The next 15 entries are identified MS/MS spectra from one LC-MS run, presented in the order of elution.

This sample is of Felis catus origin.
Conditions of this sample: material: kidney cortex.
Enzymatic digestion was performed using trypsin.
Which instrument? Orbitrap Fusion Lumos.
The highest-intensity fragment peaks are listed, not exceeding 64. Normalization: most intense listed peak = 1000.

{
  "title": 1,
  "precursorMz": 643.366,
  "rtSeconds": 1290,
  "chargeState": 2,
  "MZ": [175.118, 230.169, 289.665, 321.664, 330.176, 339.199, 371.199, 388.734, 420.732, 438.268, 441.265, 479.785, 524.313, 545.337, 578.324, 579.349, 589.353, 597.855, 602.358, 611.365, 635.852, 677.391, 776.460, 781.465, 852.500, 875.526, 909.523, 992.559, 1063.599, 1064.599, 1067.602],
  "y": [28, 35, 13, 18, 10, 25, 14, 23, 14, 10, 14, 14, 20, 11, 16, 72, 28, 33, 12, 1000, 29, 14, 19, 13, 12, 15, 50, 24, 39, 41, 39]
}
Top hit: (+229.16)-M(+15.99)GAHVVVTAR
Conf.: high, 90%
Elemental formula: C52[13C]4H97N16[15N]O15S
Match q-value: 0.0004
Observed mass: 1284.717 Da
What each peak is:
m/z 611.365: parent-CH4SO²⁺
m/z 909.523: y9
m/z 230.169: intact tag
m/z 175.118: y1
m/z 776.460: b6-CH4SO
m/z 578.324: b4-CH4SO
m/z 875.526: b7-CH4SO
m/z 371.199: b5²⁺
m/z 441.265: b3-CH4SO
m/z 420.732: b6²⁺
m/z 677.391: b5-CH4SO
m/z 781.465: y7
m/z 852.500: y8
m/z 545.337: y5
m/z 330.176: y3-NH3

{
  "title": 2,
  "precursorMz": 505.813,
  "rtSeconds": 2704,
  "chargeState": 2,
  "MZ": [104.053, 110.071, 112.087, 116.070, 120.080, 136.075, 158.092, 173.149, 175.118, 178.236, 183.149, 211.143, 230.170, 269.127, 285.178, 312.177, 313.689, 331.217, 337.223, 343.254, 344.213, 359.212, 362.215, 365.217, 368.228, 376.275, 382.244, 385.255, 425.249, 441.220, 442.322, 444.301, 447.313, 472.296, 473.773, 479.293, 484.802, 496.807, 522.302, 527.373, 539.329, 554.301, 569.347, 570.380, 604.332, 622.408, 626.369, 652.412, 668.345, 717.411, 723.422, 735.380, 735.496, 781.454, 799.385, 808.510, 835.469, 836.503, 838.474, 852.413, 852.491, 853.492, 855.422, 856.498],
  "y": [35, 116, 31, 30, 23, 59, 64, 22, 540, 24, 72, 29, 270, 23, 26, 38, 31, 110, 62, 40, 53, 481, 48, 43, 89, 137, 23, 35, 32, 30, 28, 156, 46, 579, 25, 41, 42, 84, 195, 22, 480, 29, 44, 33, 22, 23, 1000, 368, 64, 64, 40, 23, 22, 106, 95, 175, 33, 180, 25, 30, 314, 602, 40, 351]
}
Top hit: (+229.16)-EIPGPIR
Conf.: very high, 99%
Elemental formula: C43[13C]4H80N11[15N]O12
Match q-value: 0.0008
Observed mass: 1009.611 Da
What each peak is:
m/z 626.369: b4
m/z 472.296: b2
m/z 175.118: y1
m/z 359.212: b1
m/z 539.329: y5
m/z 652.412: y6
m/z 230.170: intact tag
m/z 522.302: y5-NH3
m/z 836.503: b6
m/z 808.510: a6
m/z 444.301: a2
m/z 331.217: a1
m/z 368.228: y3-NH3
m/z 496.807: parent-H2O²⁺
m/z 183.149: internal IP-CO
m/z 158.092: y1-NH3
m/z 569.347: b3
m/z 365.217: internal IPGP
m/z 723.422: b5
m/z 385.255: y3
m/z 425.249: y4-NH3
m/z 112.087: immonium R-NH3
m/z 211.143: internal IP

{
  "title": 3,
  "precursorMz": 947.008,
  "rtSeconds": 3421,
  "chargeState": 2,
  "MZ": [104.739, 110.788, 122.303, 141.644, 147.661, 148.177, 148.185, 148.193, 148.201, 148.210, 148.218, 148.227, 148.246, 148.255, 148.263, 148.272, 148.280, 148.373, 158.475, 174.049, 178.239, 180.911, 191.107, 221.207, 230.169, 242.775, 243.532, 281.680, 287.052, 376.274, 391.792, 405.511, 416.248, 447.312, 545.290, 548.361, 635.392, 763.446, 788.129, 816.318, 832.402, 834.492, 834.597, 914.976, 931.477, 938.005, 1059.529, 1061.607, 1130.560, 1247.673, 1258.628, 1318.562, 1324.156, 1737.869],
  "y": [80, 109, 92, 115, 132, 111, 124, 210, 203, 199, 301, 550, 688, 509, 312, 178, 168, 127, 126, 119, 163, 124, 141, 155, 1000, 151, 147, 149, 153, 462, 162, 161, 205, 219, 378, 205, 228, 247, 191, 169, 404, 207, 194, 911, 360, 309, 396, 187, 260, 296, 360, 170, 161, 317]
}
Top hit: (+229.16)-WETGEVQAQSTAK(+229.16)
Conf.: very high, 99%
Elemental formula: C77[13C]8H135N19[15N]2O27
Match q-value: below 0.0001
Observed mass: 1892.001 Da
What each peak is:
m/z 230.169: intact tag
m/z 376.274: y1
m/z 832.402: b5
m/z 1059.529: b7
m/z 545.290: b2
m/z 931.477: b6
m/z 1258.628: b9
m/z 938.005: parent-H2O²⁺
m/z 1247.673: y10
m/z 1130.560: b8
m/z 763.446: y5
m/z 635.392: y4
m/z 447.312: y2
m/z 834.492: y6
m/z 416.248: b1
m/z 548.361: y3
m/z 1061.607: y8

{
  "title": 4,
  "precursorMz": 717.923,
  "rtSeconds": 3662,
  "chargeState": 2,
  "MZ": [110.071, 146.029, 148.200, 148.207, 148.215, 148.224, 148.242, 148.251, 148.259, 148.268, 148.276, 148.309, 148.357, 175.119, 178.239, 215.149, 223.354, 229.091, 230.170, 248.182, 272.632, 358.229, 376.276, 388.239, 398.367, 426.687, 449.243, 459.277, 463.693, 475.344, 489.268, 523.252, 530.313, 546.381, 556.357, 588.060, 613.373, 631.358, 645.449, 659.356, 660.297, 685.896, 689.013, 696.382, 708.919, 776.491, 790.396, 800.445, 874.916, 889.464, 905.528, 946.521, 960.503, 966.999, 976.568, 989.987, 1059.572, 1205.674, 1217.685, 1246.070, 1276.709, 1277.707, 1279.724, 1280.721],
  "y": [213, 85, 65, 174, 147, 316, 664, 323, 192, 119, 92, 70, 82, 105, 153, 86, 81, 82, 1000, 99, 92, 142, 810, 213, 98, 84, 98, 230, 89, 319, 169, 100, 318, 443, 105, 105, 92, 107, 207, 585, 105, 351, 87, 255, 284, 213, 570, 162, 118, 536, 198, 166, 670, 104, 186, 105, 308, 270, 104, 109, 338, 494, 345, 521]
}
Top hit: (+229.16)-GTAAEMVAVK(+229.16)
Conf.: very high, 99%
Elemental formula: C57[13C]8H113N13[15N]2O18S
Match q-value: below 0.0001
Observed mass: 1433.831 Da
What each peak is:
m/z 230.170: intact tag
m/z 376.276: y1
m/z 960.503: b8
m/z 659.356: b5
m/z 790.396: b6
m/z 889.464: b7
m/z 546.381: y3
m/z 475.344: y2
m/z 530.313: b4
m/z 1059.572: b9
m/z 708.919: parent-H2O²⁺
m/z 459.277: b3
m/z 776.491: y5
m/z 388.239: b2
m/z 645.449: y4
m/z 905.528: y6
m/z 976.568: y7
m/z 631.358: a5

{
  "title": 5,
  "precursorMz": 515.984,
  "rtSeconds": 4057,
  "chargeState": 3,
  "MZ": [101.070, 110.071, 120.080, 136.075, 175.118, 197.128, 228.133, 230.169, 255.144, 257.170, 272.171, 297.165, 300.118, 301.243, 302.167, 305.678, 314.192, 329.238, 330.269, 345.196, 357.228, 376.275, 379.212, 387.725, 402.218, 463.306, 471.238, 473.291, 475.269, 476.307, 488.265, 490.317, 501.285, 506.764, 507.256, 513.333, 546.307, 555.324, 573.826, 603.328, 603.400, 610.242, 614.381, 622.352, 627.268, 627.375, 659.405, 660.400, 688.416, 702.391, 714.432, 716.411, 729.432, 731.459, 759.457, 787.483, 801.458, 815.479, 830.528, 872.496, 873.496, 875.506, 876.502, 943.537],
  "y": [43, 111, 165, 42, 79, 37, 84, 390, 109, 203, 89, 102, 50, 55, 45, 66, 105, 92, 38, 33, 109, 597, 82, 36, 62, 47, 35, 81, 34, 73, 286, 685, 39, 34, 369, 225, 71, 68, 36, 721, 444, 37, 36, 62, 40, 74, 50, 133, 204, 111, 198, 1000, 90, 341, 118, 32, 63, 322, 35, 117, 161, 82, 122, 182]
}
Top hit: (+229.16)-TSGAGLVQINK(+229.16)
Conf.: very high, 99%
Elemental formula: C62[13C]8H122N16[15N]2O20
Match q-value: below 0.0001
Observed mass: 1544.930 Da
What each peak is:
m/z 716.411: b6
m/z 603.328: b5
m/z 490.317: y2
m/z 376.275: y1
m/z 603.400: y3
m/z 230.169: intact tag
m/z 731.459: y4
m/z 815.479: b7
m/z 688.416: a6
m/z 714.432: y4-NH3
m/z 943.537: b8
m/z 228.133: internal VQ
m/z 473.291: y2-NH3
m/z 546.307: b4
m/z 101.070: immonium Q
m/z 830.528: y5
m/z 475.269: b3
m/z 787.483: a7

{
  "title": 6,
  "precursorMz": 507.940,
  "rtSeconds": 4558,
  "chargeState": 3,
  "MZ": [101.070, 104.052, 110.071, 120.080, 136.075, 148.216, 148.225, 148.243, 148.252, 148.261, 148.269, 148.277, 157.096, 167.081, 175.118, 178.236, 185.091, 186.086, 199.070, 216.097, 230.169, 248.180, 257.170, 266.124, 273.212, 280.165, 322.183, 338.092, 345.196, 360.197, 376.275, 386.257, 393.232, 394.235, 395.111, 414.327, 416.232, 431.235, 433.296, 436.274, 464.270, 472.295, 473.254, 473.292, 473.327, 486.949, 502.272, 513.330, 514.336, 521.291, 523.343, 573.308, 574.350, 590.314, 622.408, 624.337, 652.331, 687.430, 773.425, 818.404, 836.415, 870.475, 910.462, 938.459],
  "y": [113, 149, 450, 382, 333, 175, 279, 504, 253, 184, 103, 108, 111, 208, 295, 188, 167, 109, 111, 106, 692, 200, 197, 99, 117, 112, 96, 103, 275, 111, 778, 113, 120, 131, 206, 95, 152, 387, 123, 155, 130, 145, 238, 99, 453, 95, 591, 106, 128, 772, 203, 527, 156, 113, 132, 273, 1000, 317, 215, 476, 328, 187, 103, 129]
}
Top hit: (+229.16)-AYGMPSLAAAGQR
Conf.: very high, 98%
Elemental formula: C63[13C]4H109N18[15N]O19S
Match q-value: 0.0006
Observed mass: 1520.798 Da
What each peak is:
m/z 652.331: b4
m/z 521.291: b3
m/z 230.169: intact tag
m/z 502.272: y5
m/z 573.308: y6
m/z 818.404: b6-H2O
m/z 431.235: y4
m/z 136.075: immonium Y
m/z 836.415: b6
m/z 175.118: y1
m/z 624.337: a4
m/z 773.425: y8
m/z 870.475: y9
m/z 436.274: a2
m/z 104.052: immonium M
m/z 464.270: b2
m/z 273.212: a1
m/z 101.070: immonium Q
m/z 360.197: y3

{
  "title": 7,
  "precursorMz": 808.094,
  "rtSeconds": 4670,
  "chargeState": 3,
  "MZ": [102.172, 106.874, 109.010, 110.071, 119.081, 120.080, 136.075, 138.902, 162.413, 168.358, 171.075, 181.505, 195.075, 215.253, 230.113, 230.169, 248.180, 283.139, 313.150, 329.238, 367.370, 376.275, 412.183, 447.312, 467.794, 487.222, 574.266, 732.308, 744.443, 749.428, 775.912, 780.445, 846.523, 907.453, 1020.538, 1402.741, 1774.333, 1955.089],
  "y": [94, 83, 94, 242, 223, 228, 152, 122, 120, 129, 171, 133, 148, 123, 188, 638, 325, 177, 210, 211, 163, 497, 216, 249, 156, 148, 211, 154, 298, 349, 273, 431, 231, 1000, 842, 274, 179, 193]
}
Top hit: (+229.16)-STSSSEVLPGQEELSSQAK(+229.16)
Conf.: high, 90%
Elemental formula: C96[13C]8H174N24[15N]2O39
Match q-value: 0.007
Observed mass: 2421.260 Da
What each peak is:
m/z 907.453: b7
m/z 1020.538: b8
m/z 230.169: intact tag
m/z 376.275: y1
m/z 749.428: y5
m/z 1402.741: y11
m/z 447.312: y2
m/z 412.183: internal PGQE
m/z 283.139: internal PGQ

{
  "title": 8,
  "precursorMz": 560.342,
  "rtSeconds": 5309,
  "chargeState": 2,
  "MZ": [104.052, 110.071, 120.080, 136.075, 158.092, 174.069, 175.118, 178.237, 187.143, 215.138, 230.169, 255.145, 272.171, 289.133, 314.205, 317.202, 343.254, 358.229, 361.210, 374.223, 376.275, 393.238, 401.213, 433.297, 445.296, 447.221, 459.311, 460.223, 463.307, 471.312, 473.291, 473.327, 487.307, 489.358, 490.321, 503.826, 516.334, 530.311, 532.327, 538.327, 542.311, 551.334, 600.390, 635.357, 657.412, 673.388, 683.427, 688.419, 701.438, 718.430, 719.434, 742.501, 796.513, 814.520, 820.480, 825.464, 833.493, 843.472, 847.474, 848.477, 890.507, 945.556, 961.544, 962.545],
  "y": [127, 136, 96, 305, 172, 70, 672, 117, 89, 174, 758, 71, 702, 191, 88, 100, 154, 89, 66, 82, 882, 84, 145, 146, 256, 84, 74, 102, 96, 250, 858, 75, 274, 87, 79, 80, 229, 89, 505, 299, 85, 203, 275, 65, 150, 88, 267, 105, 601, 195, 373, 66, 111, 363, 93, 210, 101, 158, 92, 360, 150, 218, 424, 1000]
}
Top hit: (+229.16)-GTVLTLMR
Conf.: very high, 99%
Elemental formula: C46[13C]4H91N12[15N]O13S
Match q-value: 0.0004
Observed mass: 1118.669 Da
What each peak is:
m/z 230.169: intact tag
m/z 175.118: y1
m/z 701.438: b5
m/z 814.520: b6
m/z 600.390: b4
m/z 487.307: b3
m/z 683.427: b5-H2O
m/z 945.556: b7
m/z 551.334: parent-H2O²⁺
m/z 289.133: y2-NH3
m/z 158.092: y1-NH3
m/z 104.052: immonium M
m/z 796.513: b6-H2O
m/z 833.493: y7
m/z 314.205: internal TVL
m/z 459.311: a3

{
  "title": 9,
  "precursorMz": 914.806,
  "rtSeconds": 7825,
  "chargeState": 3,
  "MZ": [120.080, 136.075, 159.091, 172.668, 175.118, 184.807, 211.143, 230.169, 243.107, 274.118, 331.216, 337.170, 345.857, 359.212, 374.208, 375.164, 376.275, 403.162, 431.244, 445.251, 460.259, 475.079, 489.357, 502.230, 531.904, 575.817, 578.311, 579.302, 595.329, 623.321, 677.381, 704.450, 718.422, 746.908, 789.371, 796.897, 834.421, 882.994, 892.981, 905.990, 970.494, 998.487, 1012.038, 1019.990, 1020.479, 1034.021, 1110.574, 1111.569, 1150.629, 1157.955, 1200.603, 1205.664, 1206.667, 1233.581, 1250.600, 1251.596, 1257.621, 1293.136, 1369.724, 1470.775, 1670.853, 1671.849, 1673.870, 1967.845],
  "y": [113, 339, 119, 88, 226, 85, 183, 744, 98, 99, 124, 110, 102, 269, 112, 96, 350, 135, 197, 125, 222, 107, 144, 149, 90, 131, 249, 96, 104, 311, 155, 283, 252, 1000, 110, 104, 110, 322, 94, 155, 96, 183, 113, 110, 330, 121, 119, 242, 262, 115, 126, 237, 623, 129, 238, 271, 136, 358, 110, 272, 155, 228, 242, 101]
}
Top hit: (+229.16)-NSFVGWNTDWRPYADQSIK(+229.16)
Conf.: high, 90%
Elemental formula: C120[13C]8H186N30[15N]2O35
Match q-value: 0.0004
Observed mass: 2741.396 Da
What each peak is:
m/z 746.908: y10²⁺
m/z 230.169: intact tag
m/z 376.275: y1
m/z 136.075: immonium Y
m/z 704.450: y4
m/z 1251.596: b9+i
m/z 1150.629: y8
m/z 578.311: b3
m/z 1250.600: b9
m/z 431.244: b2
m/z 677.381: b4
m/z 489.357: y2
m/z 403.162: internal TDW
m/z 575.817: y8²⁺
m/z 1233.581: b9-NH3
m/z 159.091: immonium W
m/z 120.080: immonium F
m/z 1019.990: b15²⁺
m/z 796.897: b11²⁺

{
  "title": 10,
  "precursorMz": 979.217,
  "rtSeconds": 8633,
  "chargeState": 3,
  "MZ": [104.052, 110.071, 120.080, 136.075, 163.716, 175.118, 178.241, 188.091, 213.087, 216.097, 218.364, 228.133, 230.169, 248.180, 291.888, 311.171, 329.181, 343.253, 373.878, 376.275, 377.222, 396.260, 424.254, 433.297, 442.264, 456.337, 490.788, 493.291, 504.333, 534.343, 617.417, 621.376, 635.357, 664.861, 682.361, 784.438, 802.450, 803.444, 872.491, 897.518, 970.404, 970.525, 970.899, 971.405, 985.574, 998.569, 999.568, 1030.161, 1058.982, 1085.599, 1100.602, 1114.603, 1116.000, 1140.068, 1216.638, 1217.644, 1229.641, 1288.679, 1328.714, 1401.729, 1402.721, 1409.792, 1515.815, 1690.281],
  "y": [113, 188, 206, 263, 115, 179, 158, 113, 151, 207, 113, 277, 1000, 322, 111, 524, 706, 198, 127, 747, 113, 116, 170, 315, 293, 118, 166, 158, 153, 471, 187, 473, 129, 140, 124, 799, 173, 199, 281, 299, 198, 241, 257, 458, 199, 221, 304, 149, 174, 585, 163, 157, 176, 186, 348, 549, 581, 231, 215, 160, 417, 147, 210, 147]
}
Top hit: (+229.16)-LIEESAIDEVVVTNTIPHEIQK(+229.16)
Conf.: very high, 99%
Elemental formula: C125[13C]8H221N29[15N]2O42
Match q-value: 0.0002
Observed mass: 2934.629 Da
What each peak is:
m/z 230.169: intact tag
m/z 376.275: y1
m/z 329.181: internal NTI
m/z 1229.641: b9
m/z 311.171: internal NTI-H2O
m/z 442.264: y5²⁺
m/z 872.491: b6
m/z 1288.679: y21-NH3²⁺
m/z 1328.714: b10
m/z 985.574: b7
m/z 343.253: b1
m/z 110.071: immonium H
m/z 617.417: y3
m/z 490.788: y6²⁺
m/z 1100.602: b8
m/z 504.333: y2
m/z 1409.792: y10
m/z 456.337: b2

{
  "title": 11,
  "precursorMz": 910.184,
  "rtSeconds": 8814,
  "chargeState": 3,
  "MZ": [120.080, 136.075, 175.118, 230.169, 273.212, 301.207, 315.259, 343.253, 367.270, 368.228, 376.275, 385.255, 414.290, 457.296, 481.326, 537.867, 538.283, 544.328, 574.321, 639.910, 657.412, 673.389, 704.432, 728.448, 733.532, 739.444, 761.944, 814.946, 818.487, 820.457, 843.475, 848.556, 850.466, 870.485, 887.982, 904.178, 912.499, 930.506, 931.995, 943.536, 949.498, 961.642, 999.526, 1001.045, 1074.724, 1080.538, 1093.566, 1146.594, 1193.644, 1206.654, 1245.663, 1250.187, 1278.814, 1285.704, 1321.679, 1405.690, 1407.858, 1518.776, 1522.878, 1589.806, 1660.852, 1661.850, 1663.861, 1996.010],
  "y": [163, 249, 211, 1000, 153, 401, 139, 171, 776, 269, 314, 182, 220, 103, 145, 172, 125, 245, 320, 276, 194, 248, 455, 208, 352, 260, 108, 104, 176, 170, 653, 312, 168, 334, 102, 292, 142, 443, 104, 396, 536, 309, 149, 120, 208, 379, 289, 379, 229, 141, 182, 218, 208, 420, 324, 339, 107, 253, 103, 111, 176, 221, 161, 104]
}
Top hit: (+229.16)-LGGSLADSYLDEGFLLDK(+229.16)K(+229.16)
Conf.: very high, 99%
Elemental formula: C116[13C]12H205N24[15N]3O37
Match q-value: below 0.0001
Observed mass: 2727.530 Da
What each peak is:
m/z 230.169: intact tag
m/z 367.270: y2²⁺
m/z 843.475: b7
m/z 704.432: y8²⁺
m/z 930.506: b8
m/z 943.536: y12²⁺
m/z 733.532: y2
m/z 1321.679: b11
m/z 376.275: y1
m/z 848.556: y3
m/z 961.642: y4
m/z 904.178: parent-H2O³⁺
m/z 1093.566: b9
m/z 639.910: y7²⁺
m/z 136.075: immonium Y
m/z 544.328: b4
m/z 1193.644: y18²⁺
m/z 728.448: b6
m/z 1278.814: y7
m/z 1074.724: y5
m/z 657.412: b5
m/z 818.487: y10²⁺
m/z 537.867: y5²⁺
m/z 343.253: b1
m/z 120.080: immonium F
m/z 481.326: y4²⁺
m/z 912.499: b8-H2O
m/z 1206.654: b10
m/z 315.259: a1
m/z 1001.045: y13²⁺
m/z 761.944: y9²⁺
m/z 1407.858: y8
m/z 1996.010: b17
m/z 457.296: b3
m/z 1522.878: y9

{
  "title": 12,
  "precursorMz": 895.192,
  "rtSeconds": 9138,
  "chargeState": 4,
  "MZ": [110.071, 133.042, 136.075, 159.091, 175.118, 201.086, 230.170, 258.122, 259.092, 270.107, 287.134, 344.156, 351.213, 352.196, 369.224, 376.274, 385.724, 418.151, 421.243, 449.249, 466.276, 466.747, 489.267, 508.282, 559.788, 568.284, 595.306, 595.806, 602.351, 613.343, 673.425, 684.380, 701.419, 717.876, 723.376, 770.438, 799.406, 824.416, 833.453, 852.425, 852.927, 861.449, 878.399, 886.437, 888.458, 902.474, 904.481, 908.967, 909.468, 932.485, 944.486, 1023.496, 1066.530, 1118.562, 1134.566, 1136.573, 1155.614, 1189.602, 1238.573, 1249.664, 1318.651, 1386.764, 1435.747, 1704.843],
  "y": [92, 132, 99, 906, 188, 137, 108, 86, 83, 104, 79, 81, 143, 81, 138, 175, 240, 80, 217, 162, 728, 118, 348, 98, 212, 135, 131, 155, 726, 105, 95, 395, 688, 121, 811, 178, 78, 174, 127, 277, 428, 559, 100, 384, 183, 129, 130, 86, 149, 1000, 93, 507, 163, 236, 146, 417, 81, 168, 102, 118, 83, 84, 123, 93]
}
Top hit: (+229.16)-GAMLVC(+57.02)AWAEEGADALGPDGQLLHSDAFPPPR
Conf.: very high, 99%
Elemental formula: C155[13C]4H242N41[15N]O48S2
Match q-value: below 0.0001
Observed mass: 3576.739 Da
What each peak is:
m/z 932.485: b7
m/z 159.091: immonium W
m/z 466.276: y4
m/z 602.351: b4
m/z 701.419: b5
m/z 861.449: b6
m/z 1023.496: y9
m/z 852.927: y16²⁺+i
m/z 1136.573: y10
m/z 684.380: y6
m/z 886.437: y8
m/z 489.267: b3
m/z 852.425: y16²⁺
m/z 1118.562: b8
m/z 559.788: y10-H2O²⁺
m/z 175.118: y1
m/z 1189.602: b9
m/z 449.249: y4-NH3
m/z 909.468: y17²⁺+i
m/z 351.213: y3-H2O
m/z 369.224: y3
m/z 201.086: internal AE
m/z 133.042: immonium C(cam)
m/z 833.453: a6
m/z 717.876: y13²⁺
m/z 1249.664: y11
m/z 230.170: intact tag
m/z 613.343: y5
m/z 270.107: internal GPD
m/z 673.425: a5
m/z 944.486: y18²⁺
m/z 110.071: immonium H
m/z 258.122: internal AW
m/z 908.967: y17²⁺
m/z 1318.651: b10
m/z 259.092: internal EE
m/z 352.196: y3-NH3
m/z 418.151: internal C(+57.02)AW
m/z 799.406: y7

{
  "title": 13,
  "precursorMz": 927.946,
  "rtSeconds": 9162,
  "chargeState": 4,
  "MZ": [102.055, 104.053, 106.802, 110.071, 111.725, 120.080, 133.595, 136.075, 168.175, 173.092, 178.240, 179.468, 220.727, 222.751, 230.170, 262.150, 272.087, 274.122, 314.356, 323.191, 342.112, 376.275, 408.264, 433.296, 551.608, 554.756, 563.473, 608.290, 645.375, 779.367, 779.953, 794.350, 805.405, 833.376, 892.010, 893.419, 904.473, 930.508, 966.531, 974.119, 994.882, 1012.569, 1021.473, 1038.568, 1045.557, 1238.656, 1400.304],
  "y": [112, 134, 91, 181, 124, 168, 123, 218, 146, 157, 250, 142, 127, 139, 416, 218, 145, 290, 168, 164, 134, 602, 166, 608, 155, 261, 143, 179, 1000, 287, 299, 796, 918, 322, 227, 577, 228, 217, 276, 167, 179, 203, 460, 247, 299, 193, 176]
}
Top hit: (+229.16)-NYDGDVQSDSVAQGYGSLGMMTSVLVC(+57.02)PDGK(+229.16)
Conf.: high, 90%
Elemental formula: C151[13C]8H252N38[15N]2O55S3
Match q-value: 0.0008
Observed mass: 3707.755 Da
What each peak is:
m/z 645.375: y4
m/z 805.405: y5
m/z 794.350: b5
m/z 433.296: y2
m/z 376.275: y1
m/z 893.419: b6
m/z 1021.473: b7
m/z 230.170: intact tag
m/z 904.473: y6
m/z 136.075: immonium Y
m/z 323.191: y4²⁺
m/z 104.053: immonium M

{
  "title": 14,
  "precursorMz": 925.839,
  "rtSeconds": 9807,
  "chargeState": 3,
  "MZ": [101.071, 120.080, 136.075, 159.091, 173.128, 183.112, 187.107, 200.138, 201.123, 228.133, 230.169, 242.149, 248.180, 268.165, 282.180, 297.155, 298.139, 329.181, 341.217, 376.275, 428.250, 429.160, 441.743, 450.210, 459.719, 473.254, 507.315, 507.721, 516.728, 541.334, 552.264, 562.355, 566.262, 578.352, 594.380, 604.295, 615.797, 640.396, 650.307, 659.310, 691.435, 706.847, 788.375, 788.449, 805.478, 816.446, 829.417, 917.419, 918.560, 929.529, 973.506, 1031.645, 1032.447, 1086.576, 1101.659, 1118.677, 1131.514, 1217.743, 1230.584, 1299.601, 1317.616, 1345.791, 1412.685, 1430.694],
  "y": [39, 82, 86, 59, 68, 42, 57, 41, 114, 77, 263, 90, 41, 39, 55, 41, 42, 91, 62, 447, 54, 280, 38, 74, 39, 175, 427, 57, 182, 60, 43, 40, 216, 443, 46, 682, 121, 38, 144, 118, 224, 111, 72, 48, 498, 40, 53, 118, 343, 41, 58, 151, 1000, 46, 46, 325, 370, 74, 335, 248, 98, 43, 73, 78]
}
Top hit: (+229.16)-QDMPSEDVVSLQVSLINLAMK(+229.16)
Conf.: very high, 99%
Elemental formula: C115[13C]8H209N27[15N]2O38S2
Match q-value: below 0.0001
Observed mass: 2774.495 Da
What each peak is:
m/z 1032.447: b7
m/z 604.295: b3
m/z 805.478: y5
m/z 376.275: y1
m/z 578.352: y3
m/z 507.315: y2
m/z 1131.514: b8
m/z 918.560: y6
m/z 1230.584: b9
m/z 1118.677: y8
m/z 429.160: internal PSED
m/z 230.169: intact tag
m/z 1299.601: b10-H2O
m/z 691.435: y4
m/z 473.254: b2
m/z 1031.645: y7
m/z 917.419: b6
m/z 201.123: internal SL
m/z 1317.616: b10
m/z 329.181: internal SLQ
m/z 242.149: internal LQ
m/z 1430.694: b11
m/z 228.133: internal QV
m/z 1217.743: y9
m/z 1412.685: b11-H2O
m/z 788.375: b5
m/z 173.128: internal SL-CO
m/z 341.217: internal LQV
m/z 187.107: internal VS
m/z 428.250: internal VSLQ
m/z 788.449: y5-NH3
m/z 1101.659: y8-NH3
m/z 1345.791: y10
m/z 183.112: internal SL-H2O
m/z 200.138: internal QV-CO
m/z 101.071: immonium Q

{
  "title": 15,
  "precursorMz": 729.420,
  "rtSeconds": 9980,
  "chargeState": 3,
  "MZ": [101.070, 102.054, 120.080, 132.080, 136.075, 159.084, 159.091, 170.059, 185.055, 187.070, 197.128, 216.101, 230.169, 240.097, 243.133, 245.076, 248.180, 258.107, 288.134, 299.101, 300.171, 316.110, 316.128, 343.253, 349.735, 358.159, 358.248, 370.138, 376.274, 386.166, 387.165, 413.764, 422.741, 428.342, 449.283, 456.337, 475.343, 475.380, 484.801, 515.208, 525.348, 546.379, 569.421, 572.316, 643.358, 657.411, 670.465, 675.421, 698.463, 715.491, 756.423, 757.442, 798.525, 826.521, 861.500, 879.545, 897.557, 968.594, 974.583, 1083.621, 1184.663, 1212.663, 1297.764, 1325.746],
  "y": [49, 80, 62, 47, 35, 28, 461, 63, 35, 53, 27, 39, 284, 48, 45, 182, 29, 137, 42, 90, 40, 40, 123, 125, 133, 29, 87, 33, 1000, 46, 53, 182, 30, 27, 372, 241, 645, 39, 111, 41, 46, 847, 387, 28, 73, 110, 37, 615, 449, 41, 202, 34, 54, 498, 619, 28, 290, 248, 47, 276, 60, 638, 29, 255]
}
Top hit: (+229.16)-LLLEQAADEIWEAVK(+229.16)
Conf.: very high, 99%
Elemental formula: C95[13C]8H166N20[15N]2O29
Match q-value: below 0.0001
Observed mass: 2185.238 Da
What each peak is:
m/z 376.274: y1
m/z 546.379: y3
m/z 475.343: y2
m/z 1212.663: b9
m/z 861.500: y5
m/z 675.421: y4
m/z 826.521: b5
m/z 159.091: immonium W
m/z 698.463: b4
m/z 569.421: b3
m/z 897.557: b6
m/z 230.169: intact tag
m/z 1083.621: b8
m/z 1325.746: b10
m/z 968.594: b7
m/z 456.337: b2
m/z 245.076: internal DE
m/z 258.107: internal EQ
m/z 343.253: b1
m/z 316.128: internal WE
m/z 657.411: y4-H2O
m/z 102.054: immonium E
m/z 1184.663: a9
m/z 798.525: a5
m/z 387.165: internal WEA
m/z 187.070: internal AD
m/z 101.070: immonium Q
m/z 240.097: internal EQ-H2O
m/z 974.583: y6
m/z 386.166: internal QAAD
m/z 243.133: internal LE
m/z 288.134: internal WE-CO
m/z 316.110: internal ADE
m/z 300.171: internal IW
m/z 670.465: a4
m/z 422.741: y5-NH3²⁺
m/z 358.159: internal DEI
m/z 879.545: b6-H2O
m/z 428.342: a2